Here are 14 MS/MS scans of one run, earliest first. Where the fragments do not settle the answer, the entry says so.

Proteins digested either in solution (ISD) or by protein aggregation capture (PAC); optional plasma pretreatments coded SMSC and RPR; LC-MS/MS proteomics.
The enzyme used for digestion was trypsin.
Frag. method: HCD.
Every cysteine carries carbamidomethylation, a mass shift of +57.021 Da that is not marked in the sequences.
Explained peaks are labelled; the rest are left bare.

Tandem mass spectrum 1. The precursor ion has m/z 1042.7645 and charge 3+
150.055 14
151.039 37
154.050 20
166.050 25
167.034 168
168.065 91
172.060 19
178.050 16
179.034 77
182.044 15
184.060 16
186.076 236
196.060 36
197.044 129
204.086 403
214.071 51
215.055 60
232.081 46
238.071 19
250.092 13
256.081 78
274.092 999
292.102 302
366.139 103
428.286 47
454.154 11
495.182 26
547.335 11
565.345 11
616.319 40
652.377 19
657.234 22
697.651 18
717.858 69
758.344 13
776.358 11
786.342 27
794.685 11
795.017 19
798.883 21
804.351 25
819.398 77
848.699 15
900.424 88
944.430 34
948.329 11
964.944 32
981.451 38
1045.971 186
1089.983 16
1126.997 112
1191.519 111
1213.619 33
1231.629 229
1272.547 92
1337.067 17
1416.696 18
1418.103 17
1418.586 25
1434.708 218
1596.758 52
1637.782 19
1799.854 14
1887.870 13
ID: no confident match

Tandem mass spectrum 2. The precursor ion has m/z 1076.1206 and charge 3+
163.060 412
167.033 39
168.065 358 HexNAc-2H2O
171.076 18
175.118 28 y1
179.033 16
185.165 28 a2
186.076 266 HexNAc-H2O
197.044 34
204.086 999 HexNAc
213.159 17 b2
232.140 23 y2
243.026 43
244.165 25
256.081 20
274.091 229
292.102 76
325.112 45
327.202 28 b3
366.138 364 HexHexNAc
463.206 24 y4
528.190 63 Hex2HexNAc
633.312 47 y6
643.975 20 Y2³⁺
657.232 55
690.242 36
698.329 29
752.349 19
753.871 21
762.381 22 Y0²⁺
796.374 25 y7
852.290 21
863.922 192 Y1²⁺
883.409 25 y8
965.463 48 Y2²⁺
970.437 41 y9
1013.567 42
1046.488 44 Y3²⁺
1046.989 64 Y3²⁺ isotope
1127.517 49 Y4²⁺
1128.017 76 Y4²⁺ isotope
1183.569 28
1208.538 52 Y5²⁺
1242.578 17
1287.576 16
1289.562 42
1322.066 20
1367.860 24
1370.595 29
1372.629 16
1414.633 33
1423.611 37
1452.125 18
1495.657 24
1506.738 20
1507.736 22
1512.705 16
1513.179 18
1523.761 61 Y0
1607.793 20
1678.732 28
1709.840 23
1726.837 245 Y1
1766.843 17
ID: LVNLNSSYGLCAGR, glycosylated (about 1703 Da of glycan, composition uncertain), 90%

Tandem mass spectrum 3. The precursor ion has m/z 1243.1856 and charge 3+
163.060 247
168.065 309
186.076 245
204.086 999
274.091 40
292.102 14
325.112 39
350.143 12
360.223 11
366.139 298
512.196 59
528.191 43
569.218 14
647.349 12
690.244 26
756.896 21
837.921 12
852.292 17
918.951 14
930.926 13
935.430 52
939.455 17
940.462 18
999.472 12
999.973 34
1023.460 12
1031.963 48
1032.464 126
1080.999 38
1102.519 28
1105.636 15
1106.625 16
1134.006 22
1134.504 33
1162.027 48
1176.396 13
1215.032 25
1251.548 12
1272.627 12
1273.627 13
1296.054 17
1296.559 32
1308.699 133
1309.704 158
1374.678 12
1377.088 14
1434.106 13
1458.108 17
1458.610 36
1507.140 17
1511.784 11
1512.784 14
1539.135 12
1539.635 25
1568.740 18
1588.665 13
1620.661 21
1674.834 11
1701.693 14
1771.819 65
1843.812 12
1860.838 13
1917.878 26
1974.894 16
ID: not identified

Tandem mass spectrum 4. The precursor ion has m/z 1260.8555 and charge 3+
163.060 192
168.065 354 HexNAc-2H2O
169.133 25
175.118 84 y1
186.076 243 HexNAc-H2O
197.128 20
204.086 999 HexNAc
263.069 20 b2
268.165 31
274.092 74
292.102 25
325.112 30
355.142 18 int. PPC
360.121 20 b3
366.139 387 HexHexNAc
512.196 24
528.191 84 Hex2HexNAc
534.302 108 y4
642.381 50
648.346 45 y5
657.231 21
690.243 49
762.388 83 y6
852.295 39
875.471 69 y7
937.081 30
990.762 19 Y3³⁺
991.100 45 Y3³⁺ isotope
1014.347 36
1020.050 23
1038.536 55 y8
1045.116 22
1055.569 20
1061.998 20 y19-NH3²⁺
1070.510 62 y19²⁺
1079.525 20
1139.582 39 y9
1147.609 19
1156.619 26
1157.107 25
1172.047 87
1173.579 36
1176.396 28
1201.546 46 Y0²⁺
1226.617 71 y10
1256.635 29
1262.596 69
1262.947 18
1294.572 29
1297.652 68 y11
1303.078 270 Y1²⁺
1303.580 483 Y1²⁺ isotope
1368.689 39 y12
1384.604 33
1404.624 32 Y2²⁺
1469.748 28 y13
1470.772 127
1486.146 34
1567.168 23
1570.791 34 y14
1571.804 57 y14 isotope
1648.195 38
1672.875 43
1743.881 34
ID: M(ox)DPPCTNTTAASTYLNNPYVR with an N-glycan of about 1378 Da, composition not settled, 90%

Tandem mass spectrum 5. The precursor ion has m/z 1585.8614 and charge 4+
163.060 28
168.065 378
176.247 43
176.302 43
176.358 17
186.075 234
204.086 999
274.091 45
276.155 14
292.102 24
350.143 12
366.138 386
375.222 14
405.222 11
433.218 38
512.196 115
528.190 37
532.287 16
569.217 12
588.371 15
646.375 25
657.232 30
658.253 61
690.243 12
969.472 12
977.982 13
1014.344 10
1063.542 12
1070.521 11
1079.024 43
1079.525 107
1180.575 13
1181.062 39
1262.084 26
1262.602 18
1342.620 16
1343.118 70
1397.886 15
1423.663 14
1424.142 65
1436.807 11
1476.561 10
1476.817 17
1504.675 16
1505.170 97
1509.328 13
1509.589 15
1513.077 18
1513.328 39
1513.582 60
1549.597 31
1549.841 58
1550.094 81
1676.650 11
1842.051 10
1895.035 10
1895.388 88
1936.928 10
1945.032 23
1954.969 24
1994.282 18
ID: no confident match

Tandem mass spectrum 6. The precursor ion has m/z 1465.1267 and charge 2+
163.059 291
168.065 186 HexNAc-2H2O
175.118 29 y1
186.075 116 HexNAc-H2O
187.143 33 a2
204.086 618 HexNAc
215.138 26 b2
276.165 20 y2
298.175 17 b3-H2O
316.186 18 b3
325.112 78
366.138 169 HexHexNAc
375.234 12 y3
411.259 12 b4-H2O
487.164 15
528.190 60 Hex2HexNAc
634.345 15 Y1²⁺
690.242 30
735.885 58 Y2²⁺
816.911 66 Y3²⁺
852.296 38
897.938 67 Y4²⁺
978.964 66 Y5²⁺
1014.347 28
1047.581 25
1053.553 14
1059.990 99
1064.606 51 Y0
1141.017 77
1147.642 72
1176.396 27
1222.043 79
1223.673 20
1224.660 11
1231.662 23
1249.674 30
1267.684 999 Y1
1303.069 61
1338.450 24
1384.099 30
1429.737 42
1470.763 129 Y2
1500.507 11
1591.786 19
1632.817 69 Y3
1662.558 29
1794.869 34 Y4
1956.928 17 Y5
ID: TLTLFN(HexNAc2Hex9)VTR, 90%
Modifications: an N-glycan of composition HexNAc2Hex9 on N6
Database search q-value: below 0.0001

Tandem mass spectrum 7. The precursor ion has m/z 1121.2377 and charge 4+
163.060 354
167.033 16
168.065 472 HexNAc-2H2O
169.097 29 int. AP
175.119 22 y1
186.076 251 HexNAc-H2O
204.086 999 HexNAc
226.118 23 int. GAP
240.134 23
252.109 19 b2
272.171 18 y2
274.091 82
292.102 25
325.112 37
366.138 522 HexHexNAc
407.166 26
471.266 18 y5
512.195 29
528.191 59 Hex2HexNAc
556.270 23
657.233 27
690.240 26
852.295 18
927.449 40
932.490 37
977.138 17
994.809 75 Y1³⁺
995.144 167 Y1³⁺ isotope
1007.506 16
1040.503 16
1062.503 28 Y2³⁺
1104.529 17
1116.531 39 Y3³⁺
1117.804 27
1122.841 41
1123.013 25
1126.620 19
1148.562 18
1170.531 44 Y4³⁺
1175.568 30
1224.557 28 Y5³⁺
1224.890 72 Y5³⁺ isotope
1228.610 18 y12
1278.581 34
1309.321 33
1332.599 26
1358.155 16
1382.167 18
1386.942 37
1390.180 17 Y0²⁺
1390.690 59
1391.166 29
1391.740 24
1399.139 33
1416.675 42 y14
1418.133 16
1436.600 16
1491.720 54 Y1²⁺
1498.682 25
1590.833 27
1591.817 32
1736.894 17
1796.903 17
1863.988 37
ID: NHSSYLGYSVAAISTGESTHFVAGAPR, glycosylated (about 1703 Da of glycan, composition uncertain), 90%

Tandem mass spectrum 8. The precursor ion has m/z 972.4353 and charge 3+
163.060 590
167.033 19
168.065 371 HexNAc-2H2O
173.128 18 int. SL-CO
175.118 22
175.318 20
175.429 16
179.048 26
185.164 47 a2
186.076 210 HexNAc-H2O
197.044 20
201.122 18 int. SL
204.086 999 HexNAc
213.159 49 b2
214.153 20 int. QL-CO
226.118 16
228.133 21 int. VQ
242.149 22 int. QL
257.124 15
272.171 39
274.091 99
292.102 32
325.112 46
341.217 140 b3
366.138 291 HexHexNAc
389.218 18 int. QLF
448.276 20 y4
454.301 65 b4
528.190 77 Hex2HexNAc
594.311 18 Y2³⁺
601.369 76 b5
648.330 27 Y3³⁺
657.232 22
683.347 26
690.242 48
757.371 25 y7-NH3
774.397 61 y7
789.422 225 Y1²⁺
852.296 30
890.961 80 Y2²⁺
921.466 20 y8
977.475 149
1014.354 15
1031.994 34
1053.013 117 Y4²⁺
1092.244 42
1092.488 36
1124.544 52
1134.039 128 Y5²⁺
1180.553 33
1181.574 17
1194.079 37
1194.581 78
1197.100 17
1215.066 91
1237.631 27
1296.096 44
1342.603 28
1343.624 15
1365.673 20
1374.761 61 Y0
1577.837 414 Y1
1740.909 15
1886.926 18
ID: LVQLFPNDTSLK, glycosylated (about 1541 Da of glycan, composition uncertain), 90%

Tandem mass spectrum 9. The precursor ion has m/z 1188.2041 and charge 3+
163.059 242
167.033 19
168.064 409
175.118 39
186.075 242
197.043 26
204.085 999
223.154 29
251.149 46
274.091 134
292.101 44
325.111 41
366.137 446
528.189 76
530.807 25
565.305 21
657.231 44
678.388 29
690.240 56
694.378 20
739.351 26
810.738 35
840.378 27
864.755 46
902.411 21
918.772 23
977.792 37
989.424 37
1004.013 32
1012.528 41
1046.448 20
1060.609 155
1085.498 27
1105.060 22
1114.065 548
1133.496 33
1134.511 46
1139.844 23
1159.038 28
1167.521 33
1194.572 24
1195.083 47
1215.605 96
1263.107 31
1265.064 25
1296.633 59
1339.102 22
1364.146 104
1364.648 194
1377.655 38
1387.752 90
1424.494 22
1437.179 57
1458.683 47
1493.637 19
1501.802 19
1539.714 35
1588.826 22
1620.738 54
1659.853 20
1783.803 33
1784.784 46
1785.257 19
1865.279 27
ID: none found

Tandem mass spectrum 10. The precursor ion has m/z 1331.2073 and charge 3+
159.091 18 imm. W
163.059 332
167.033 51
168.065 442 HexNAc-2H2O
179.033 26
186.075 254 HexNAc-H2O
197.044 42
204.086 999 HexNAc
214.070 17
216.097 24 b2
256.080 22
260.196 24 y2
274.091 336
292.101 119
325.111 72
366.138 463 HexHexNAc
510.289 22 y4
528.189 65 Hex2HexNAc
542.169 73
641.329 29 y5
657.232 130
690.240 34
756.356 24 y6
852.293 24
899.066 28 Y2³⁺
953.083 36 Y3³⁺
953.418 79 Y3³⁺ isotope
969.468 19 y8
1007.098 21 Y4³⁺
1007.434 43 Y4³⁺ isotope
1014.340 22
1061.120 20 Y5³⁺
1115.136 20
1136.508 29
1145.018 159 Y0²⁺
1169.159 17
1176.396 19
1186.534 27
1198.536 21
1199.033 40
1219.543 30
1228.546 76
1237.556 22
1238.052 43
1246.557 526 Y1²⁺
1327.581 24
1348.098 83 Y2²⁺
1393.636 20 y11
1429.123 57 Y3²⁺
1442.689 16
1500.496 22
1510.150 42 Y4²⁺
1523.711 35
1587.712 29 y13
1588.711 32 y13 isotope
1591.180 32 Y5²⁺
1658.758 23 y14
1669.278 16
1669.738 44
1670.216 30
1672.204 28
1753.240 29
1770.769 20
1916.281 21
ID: NTTWQAGHNFYNVDMSYLK carrying about 1703 Da of N-glycan of unsettled composition, 90%

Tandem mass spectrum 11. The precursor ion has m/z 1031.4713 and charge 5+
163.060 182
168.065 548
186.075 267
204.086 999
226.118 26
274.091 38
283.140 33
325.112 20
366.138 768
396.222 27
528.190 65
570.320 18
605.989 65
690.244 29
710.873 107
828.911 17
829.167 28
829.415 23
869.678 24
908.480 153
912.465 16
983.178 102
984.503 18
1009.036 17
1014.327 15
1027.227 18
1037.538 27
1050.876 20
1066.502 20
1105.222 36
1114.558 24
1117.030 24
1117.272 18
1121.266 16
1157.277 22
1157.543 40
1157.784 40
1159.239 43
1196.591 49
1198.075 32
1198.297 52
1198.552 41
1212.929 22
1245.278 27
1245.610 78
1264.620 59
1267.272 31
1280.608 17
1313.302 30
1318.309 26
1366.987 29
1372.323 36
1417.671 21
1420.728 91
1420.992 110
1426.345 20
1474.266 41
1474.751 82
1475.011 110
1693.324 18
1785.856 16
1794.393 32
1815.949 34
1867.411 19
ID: no reliable match

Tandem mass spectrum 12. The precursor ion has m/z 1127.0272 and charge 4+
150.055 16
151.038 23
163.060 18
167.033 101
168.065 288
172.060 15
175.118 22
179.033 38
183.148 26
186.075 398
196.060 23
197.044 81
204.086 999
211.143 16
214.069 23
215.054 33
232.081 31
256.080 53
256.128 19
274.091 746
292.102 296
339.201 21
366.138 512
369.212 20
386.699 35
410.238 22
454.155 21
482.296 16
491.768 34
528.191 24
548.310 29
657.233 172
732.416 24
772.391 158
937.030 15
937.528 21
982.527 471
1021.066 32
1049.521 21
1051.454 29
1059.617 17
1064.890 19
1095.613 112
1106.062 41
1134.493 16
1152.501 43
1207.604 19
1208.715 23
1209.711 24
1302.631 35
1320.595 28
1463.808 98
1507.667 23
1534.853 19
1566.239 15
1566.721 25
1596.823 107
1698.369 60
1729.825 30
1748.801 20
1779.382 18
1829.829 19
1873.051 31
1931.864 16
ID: none found

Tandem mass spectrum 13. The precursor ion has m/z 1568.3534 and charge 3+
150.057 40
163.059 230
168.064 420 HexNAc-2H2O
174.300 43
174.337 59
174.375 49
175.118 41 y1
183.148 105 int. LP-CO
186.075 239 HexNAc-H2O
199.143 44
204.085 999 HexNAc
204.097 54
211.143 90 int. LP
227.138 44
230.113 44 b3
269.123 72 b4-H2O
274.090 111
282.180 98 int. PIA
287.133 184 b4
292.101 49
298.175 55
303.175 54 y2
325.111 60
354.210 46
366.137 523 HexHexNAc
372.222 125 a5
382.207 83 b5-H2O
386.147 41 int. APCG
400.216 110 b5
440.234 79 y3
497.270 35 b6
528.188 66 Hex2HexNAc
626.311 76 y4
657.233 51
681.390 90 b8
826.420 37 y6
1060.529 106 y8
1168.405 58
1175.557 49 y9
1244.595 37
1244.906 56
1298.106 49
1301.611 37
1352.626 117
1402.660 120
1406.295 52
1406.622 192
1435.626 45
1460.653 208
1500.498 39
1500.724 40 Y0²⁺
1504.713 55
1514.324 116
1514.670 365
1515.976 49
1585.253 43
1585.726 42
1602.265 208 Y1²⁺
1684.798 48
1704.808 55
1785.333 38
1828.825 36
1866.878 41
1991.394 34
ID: SAAGLPIAPCGAIANSLFNDSFSLWHQR with an N-glycan of about 1703 Da, composition not settled, 90%

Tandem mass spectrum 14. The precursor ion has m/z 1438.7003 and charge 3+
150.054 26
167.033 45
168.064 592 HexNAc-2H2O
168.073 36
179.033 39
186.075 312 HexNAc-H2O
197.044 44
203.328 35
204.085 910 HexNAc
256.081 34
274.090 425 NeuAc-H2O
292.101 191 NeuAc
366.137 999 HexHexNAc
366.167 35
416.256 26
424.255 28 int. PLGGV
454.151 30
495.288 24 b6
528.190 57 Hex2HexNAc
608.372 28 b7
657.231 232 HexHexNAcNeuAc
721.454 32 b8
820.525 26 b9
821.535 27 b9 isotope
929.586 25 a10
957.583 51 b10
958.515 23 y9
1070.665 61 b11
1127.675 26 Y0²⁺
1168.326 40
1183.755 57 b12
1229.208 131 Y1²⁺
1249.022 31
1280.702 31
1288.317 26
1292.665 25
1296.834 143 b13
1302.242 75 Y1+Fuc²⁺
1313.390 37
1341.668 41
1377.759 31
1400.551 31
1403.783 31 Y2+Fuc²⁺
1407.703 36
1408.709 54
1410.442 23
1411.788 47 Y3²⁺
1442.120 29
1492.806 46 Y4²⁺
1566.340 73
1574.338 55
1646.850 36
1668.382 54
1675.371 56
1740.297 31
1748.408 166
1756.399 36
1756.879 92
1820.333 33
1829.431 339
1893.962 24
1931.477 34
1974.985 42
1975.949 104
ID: APLGGVILVHLIIPGLN(HexNAc4Hex5Fuc1NeuAc1)ETTVK, 90%
Modifications: an N-glycan of composition HexNAc4Hex5Fuc1NeuAc1 on N17
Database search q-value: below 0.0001